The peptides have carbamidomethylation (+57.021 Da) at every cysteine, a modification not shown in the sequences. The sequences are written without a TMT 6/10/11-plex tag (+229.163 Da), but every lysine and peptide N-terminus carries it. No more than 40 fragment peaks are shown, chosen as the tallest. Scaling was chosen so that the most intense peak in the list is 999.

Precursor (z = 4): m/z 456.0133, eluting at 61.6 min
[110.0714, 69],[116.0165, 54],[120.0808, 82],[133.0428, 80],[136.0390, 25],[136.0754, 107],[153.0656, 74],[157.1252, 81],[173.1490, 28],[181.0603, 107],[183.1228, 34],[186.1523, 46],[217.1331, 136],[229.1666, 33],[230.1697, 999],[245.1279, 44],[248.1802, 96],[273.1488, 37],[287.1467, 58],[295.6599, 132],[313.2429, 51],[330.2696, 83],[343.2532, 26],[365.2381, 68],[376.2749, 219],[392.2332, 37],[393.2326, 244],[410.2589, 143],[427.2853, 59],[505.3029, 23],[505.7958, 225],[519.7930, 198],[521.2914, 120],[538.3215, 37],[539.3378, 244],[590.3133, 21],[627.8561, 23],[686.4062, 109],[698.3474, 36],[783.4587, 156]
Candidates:
- YQCKPFYK: 99%
Calculated monoisotopic mass: 1820.0263 Da
Mass error: -1.2 ppm
Explained intensity: 60%
Bond coverage: 6 of 7
Residues whose order the peaks leave open: C3-K4
Peak labels:
120.0808 → imm F
133.0428 → imm C(cam)
136.0754 → imm Y
230.1697 → intact tag
365.2381 → a1
376.2749 → y1
392.2332 → y4²⁺
393.2326 → b1
519.7930 → b4²⁺
521.2914 → b2
539.3378 → y2
686.4062 → y3
783.4587 → y4

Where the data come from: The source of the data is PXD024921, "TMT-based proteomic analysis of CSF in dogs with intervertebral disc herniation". Organism: Canis lupus familiaris. Sample details: material: cerebrospinal fluid; multiplexed groups: intervertebral disc herniation and healthy control, with pooled internal standard. Proteolysis was carried out with trypsin. Measurements were performed with Q Exactive Plus as the instrument.